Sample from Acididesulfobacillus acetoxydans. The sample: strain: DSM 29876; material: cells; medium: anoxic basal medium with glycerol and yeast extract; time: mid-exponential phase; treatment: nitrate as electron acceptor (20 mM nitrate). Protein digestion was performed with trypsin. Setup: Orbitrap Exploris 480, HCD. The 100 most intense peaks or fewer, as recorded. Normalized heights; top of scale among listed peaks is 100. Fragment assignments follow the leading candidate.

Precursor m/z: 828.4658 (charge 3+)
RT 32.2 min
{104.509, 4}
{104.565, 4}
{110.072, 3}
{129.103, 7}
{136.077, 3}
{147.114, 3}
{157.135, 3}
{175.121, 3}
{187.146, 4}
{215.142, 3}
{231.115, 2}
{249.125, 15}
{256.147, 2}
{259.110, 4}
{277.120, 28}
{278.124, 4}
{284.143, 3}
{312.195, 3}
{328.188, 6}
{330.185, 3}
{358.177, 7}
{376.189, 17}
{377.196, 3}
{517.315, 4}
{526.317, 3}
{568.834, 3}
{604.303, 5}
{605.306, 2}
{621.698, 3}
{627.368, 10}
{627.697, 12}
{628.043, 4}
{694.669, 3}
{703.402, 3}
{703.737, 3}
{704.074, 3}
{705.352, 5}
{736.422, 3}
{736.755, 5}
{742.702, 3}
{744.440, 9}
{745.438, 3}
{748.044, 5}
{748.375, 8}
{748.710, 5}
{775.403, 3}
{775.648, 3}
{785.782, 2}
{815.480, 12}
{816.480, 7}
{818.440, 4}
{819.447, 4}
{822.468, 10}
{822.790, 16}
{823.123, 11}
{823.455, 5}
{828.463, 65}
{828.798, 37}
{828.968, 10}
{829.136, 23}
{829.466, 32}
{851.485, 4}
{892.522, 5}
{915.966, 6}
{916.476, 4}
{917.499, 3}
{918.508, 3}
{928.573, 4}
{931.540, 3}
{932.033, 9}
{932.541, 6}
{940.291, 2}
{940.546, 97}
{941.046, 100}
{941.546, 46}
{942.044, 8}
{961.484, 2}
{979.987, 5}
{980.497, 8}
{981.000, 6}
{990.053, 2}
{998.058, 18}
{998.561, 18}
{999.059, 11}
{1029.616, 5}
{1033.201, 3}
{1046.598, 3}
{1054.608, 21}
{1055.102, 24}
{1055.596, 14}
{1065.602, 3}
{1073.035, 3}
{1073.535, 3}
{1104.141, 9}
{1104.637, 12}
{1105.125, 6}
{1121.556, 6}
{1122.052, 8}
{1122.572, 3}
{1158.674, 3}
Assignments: 175.121: y1 +R; 517.315: y4 +TQL; 744.440: y6 +NL; 815.480: y7 +A; 928.573: y8 +L; 1029.616: y9 +T; 1158.674: y10 +E; 940.546: y17++; 998.058: y18++ +D; 1054.608: y19++ +L; 703.402: y19+++; 1104.141: y20++ +V; 277.120: b2 +EF; 376.189: b3 +V; 604.303: b5 +LD; 931.540: y17-H2O++; 932.033: y17-NH3++; 259.110: b2-H2O; 358.177: b3-H2O; 249.125: a2; 822.468: precursor-H2O+++; 822.790: precursor-NH3+++; 828.463: precursor+++; 187.146: int TL-CO; 215.142: int TL; 328.188: int VLD; 526.317: int PGSRK; 278.124: b2 iso1; 377.196: b3 iso1; 605.306: b5 iso1; 703.737: y19+++ iso1; 704.074: y19+++ iso2; 745.438: y6 iso1; 816.480: y7 iso1; 823.123: precursor-NH3+++ iso1; 823.455: precursor-NH3+++ iso2; 828.798: precursor+++ iso1; 829.136: precursor+++ iso2; 829.466: precursor+++ iso3; 932.541: y17-NH3++ iso1; 941.046: y17++ iso1; 941.546: y17++ iso2; 942.044: y17++ iso3; 998.561: y18++ iso1; 999.059: y18++ iso2; 1055.102: y19++ iso1; 1055.596: y19++ iso2; 1104.637: y20++ iso1
Assignment: EFVLDPGSRKPVETLANLTQLR (prob. 99%)
Mods: none | Theoretical neutral mass: 2482.3544 Da | Backbone bonds with an ion: 11 of 21 | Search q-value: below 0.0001 | Precursor neutral mass: 2482.376 Da